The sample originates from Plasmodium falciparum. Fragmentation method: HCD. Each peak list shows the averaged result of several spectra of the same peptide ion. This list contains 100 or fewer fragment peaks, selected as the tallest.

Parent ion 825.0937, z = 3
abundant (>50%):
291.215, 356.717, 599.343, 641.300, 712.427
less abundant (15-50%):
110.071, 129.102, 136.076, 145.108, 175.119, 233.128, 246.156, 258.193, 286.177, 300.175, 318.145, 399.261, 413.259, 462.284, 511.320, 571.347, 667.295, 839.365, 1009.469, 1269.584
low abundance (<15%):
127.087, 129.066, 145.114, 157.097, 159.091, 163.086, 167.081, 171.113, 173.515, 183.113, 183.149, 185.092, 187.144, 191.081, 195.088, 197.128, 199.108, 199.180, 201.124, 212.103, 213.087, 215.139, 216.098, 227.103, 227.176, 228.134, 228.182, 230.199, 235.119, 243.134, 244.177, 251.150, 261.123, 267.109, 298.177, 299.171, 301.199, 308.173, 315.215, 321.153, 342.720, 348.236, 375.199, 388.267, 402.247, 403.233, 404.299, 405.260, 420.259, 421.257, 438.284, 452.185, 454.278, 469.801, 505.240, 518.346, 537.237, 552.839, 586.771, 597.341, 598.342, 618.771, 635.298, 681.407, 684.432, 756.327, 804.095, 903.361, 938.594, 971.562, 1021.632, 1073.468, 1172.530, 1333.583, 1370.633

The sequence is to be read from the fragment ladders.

For the precursor at m/z 825.0937 in charge state 3+, the neutral mass is 2472.259 Da.

The y ions, taken from the C-terminus, build up from water plus a proton (19.018):
y1 175.119: +156.101 = R
y2 246.156: +71.037 = A
y3 375.199: +129.043 = E
y5 641.300: +266.101 = a gap consistent with E + H
y6 756.327: +115.027 = D
y7 903.361: +147.034 = M(+15.99)
y9 1073.468: +170.107 = a gap consistent with A + V, or G + L/I
y11 1333.583: +260.115 = a gap consistent with L/I + M(+15.99), or P + Y
Difference between MH+ and the last y ion: 1139.68 = a stretch of undetermined residues

Start at 1.007 (a proton) and follow the b series from the N-terminus:
b1 258.193: +257.186 = L/I with the terminal +144.10
b2 405.260: +147.067 = F
b3 462.284: +57.024 = G
b4 599.343: +137.059 = H
b5 712.427: +113.084 = L/I
b7 938.594: +226.167 = tentatively L/I + L/I

Joining the ladders at b 938.594 and y 1333.583: 202.10 = a gap consistent with A + M, or C + V, or T + T

Combined: [iTRAQ4plex]-LFGHL(226.167 Da)(202.10 Da)(260.115 Da)(170.107 Da)M[Oxidation]D(266.101 Da)EAR. These steps give only the mass of each gap. L = Leu or Ile.

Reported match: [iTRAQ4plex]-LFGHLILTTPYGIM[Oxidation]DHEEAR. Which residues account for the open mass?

- IL: calculated 226.168, observed 226.167
- TT: calculated 202.095, observed 202.10
- PY: calculated 260.116, observed 260.115
- GI: calculated 170.106, observed 170.107
- HE: calculated 266.102, observed 266.101
Its calculated mass is 2472.259 Da, and the precursor gives 2472.259.

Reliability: very high
Assigned peaks:
175.119 y1
246.156 y2
375.199 y3
641.300 y5
321.153 y5++
756.327 y6
903.361 y7
452.185 y7++
1073.468 y9
537.237 y9++
618.771 y10++
1333.583 y11
667.295 y11++
258.193 b1
405.260 b2
462.284 b3
599.343 b4
300.175 b4++
712.427 b5
356.717 b5++
413.259 b6++
938.594 b7
469.801 b7++
839.365 y7-CH4SO
1009.469 y9-CH4SO
505.240 y9-CH4SO++
1172.530 y10-CH4SO
586.771 y10-CH4SO++
1269.584 y11-CH4SO
635.298 y11-CH4SO++
1370.633 y12-CH4SO
1021.632 b8-H2O
511.320 b8-H2O++
230.199 a1
571.347 a4
684.432 a5
171.113 GI internal
187.144 LT-CO internal
195.088 GH internal
197.128 LT-H2O internal
199.108 TP internal
199.180 LI-CO internal
215.139 LT internal
227.176 LI internal
233.128 PY-CO internal
251.150 HL internal
261.123 PY internal
267.109 HE internal
308.173 GHL internal
318.145 PYG internal
421.257 GHLI internal
110.071 imm H
136.076 imm Y
145.108 cleaved tag